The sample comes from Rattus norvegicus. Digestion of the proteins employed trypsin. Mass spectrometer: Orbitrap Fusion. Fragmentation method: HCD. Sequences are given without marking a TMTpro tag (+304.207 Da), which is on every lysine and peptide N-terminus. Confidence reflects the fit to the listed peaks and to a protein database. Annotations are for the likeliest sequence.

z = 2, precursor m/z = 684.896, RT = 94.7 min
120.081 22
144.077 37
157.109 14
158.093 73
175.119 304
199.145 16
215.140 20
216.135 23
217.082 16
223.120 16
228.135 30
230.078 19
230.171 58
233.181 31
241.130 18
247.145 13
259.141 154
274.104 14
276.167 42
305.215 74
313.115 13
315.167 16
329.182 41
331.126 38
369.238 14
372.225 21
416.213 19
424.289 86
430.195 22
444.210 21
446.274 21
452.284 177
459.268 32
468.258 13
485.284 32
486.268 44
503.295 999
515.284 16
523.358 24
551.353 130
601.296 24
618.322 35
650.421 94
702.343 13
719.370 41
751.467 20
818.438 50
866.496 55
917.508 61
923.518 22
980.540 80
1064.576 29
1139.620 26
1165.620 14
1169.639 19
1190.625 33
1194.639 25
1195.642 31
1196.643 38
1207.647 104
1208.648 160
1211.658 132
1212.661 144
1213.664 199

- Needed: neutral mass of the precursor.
  In daltons, 1367.777, from (m/z − 1.00728) × 2.

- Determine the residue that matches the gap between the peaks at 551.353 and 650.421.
  Difference 99.068, in line with valine (V) (residue mass 99.068).

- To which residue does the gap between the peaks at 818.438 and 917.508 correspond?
  The spacing of 99.070 matches valine (V), whose residue mass is 99.068.

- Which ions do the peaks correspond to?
  175.12  y1 +R
276.17  y2 +T
446.27  y4 +GI
503.30  y5 +G
618.32  y6 +D
719.37  y7 +T
818.44  y8 +V
917.51  y9 +V
452.28  b1 +F
551.35  b2 +V
650.42  b3 +V
751.47  b4 +T
866.50  b5 +D
923.52  b6 +G
980.54  b7 +G
157.11  y1-H2O
158.09  y1-NH3
259.14  y2-NH3
372.23  y3-NH3
485.28  y5-H2O
486.27  y5-NH3
601.30  y6-NH3
702.34  y7-NH3
424.29  a1
523.36  a2
199.15  int VV
215.14  int IT
217.08  int TD
228.14  int GGI
230.08  int DGG
274.10  int TDG
329.18  int GGIT
331.13  int TDGG
120.08  imm F
305.22  tag ion

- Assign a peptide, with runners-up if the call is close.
  FVVTDGGITR
Conf.: confident

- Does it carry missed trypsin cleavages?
  Count: 0.

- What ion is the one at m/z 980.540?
  m/z 980.540 represents b7, namely the first 7 residues (FVVTDGG), charge 1+.